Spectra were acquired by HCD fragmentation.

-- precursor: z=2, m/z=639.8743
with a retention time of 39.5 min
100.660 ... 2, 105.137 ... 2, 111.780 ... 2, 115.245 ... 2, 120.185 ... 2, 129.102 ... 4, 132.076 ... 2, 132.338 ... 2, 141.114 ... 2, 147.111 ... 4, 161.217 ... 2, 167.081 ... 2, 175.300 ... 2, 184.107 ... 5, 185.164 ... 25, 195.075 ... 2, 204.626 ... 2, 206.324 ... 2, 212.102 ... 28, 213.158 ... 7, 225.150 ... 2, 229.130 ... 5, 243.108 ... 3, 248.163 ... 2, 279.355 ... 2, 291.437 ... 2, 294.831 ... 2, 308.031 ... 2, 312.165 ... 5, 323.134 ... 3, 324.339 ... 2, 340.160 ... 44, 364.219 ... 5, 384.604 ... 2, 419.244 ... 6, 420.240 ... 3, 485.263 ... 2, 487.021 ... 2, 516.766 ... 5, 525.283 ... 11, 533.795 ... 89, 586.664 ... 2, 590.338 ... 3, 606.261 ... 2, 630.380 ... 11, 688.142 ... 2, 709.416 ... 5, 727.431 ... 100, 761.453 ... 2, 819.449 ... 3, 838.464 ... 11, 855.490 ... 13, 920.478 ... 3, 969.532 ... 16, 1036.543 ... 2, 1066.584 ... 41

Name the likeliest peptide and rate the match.
VIPNQPPLTATK, probability 0.99

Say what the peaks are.
129.102	y1-H2O
147.111	y1
184.107	internal-PN-CO
185.164	a2
212.102	internal-PN
213.158	b2
243.108	internal-NQ
248.163	y2
340.160	internal-PNQ
364.219	y7++
419.244	y8-H2O++
420.240	y4
485.263	y9++
525.283	y10-NH3++
533.795	y10++
590.338	y11++
630.380	y6
709.416	y7-H2O
727.431	y7
838.464	y8-NH3
855.490	y8
969.532	y9
1066.584	y10

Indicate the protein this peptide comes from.
Lipoma-preferred partner (LPP, Q93052), residues 165 to 176.

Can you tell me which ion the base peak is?
The annotation at m/z 727.431 is y7, which stands for the last 7 residues (PPLTATK), charge 1+.